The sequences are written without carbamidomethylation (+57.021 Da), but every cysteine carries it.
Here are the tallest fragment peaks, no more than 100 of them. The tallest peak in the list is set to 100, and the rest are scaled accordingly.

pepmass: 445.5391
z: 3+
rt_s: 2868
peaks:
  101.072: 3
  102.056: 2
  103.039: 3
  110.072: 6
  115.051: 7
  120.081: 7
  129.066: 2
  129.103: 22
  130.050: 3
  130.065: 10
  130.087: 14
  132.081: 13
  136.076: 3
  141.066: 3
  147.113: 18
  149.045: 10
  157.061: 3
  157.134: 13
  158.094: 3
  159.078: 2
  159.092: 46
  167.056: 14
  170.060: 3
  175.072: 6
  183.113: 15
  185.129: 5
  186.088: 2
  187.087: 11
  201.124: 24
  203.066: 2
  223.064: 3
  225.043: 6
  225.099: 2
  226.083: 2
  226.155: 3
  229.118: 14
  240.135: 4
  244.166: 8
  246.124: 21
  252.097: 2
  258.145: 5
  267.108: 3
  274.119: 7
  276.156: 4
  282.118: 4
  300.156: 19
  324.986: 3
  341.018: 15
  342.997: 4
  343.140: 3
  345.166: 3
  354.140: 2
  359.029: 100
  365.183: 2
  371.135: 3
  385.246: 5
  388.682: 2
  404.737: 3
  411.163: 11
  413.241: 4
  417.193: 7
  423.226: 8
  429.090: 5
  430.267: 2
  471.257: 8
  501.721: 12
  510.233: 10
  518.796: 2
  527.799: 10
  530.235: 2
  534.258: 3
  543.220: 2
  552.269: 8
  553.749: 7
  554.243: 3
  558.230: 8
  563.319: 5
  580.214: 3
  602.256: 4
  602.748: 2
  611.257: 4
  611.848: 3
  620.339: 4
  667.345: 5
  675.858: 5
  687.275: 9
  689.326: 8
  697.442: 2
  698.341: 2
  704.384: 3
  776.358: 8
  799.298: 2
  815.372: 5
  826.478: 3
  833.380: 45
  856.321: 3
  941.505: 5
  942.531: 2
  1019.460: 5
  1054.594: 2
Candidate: LDSWGSHEFEK (high, 99%)
Precursor error: +1.2 ppm
Explained intensity: 42%
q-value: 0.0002
Protein match: Alpha-xylosidase (PBR_1772, D8DW61)
Stretches of unproven order: none
Explained peaks:
* 159.092 = immonium W
* 833.380 = y7
* 201.124 = a2
* 129.103 = y1-18
* 147.113 = y1
* 229.118 = b2
* 130.087 = y1-17
* 501.721 = y8-17^2
* 411.163 = GSHE internal
* 510.233 = y8^2
* 689.326 = y5
* 423.226 = y3
* 776.358 = y6
* 552.269 = y4
* 417.193 = y7^2
* 553.749 = y9^2
* 120.081 = immonium F
* 110.072 = immonium H
* 1019.460 = y8
* 258.145 = y2-18
* 815.372 = y7-18
* 611.257 = y10^2
* 276.156 = y2
* 282.118 = GSH internal
* 602.256 = y10-18^2
* 534.258 = y4-18
* 345.166 = y5^2
* 102.056 = immonium E
* 388.682 = y6^2
* 530.235 = b9^2
* 543.220 = HEFE internal
* 602.748 = y10-17^2
* 354.140 = SHE internal

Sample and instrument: The biological material was derived from Segatella baroniae B14. Protein extraction, SDS-PAGE, in-gel tryptic digest, STAGE tips; nano-LC (C18, 110 min gradient) on Q Exactive HF-X, label-free quantification with MaxQuant. Experimental condition: strain: B14; material: cells; medium: M2-B. Proteins were subjected to digestion with trypsin. Fragmentation | HCD.